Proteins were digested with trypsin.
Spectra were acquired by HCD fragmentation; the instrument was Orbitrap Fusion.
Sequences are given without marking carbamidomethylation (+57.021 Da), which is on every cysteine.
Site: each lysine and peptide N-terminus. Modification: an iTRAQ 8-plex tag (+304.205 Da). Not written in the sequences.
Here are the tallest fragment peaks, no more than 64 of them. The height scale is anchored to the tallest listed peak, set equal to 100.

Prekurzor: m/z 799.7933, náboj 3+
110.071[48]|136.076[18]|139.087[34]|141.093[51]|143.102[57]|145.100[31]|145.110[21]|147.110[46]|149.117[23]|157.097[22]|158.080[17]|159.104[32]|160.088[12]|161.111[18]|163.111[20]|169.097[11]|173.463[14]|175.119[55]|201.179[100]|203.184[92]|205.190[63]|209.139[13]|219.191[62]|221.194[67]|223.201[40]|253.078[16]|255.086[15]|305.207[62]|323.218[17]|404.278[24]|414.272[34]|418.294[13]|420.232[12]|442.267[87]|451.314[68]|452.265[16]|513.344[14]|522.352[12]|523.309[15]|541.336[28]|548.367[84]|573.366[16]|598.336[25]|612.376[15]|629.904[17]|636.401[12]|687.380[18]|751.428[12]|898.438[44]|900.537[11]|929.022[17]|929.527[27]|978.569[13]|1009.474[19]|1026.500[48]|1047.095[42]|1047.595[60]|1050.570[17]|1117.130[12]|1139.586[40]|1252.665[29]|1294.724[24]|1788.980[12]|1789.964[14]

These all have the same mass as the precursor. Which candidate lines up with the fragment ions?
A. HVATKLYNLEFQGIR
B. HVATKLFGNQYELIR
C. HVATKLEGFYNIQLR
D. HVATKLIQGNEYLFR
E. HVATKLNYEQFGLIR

D. Match counts for b and y ions: 10 for A, 10 for B, 10 for C, 14 for D and 10 for E.

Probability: 0.99
Fragment ions:
mz,ion
442.27,b1
175.12,y1
110.07,imm. H
1026.50,y8
898.44,y7
1139.59,y9
414.27,a1
1252.67,y10
541.34,b2
929.53,y13²⁺+i
598.34,y4
1009.47,y8-NH3
136.08,imm. Y
929.02,y13²⁺
629.90,b6²⁺
573.37,b5²⁺
612.38,b3
513.34,a2
978.57,y14²⁺
900.54,b11²⁺